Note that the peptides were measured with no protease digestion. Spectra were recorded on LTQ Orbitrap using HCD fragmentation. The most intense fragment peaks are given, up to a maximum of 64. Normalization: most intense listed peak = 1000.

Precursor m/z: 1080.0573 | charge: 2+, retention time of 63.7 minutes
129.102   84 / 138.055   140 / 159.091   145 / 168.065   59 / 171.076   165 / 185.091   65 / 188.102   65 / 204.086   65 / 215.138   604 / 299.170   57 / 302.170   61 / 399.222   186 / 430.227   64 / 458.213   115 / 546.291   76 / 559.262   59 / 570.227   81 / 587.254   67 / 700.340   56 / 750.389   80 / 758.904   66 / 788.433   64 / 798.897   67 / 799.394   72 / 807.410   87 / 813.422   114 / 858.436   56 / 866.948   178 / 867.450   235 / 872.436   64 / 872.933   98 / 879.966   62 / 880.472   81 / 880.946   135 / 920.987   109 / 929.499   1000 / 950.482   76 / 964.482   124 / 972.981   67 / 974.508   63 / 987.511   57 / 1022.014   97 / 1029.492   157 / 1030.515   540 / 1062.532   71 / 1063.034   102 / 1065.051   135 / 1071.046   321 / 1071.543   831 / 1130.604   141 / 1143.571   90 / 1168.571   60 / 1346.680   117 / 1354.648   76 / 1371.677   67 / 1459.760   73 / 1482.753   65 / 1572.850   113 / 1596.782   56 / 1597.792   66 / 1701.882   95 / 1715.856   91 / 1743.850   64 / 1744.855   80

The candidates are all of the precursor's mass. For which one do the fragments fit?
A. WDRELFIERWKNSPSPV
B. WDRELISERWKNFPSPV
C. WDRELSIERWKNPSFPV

Candidate B: WDRELISERWKNFPSPV. Looking at matched b and y ions, we get 12 for A, 22 for B and 17 for C.

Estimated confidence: 99%
Peak identities:
| m/z | ion |
|---|---|
| 215.138 | y2 |
| 302.170 | y3 |
| 399.222 | y4 |
| 546.291 | y5 |
| 788.433 | y7 |
| 974.508 | y8 |
| 1130.604 | y9 |
| 1346.680 | y11 |
| 1459.760 | y12 |
| 1572.850 | y13 |
| 1701.882 | y14 |
| 929.499 | y15(2+) |
| 458.213 | b3 |
| 587.254 | b4 |
| 700.340 | b5 |
| 813.422 | b6 |
| 1029.492 | b8 |
| 1371.677 | b10 |
| 750.389 | b11(2+) |
| 807.410 | b12(2+) |
| 880.946 | b13(2+) |
| 972.981 | b15(2+) |
| 920.987 | y15-NH3(2+) |
| 570.227 | b4-NH3 |
| 1168.571 | b9-NH3 |
| 1354.648 | b10-NH3 |
| 1482.753 | b11-NH3 |
| 1596.782 | b12-NH3 |
| 798.897 | b12-NH3(2+) |
| 1743.850 | b13-NH3 |
| 872.436 | b13-NH3(2+) |
| 964.482 | b15-NH3(2+) |
| 559.262 | a4 |
| 1071.046 | precursor-H2O(2+) |
| 1071.543 | precursor-NH3(2+) |
| 185.091 | PS internal |
| 159.091 | Imm-W |
| 799.394 | b12-NH3(2+) 13C |
| 872.933 | b13-NH3(2+) 13C |
| 1597.792 | b12-NH3 13C |
| 1744.855 | b13-NH3 13C |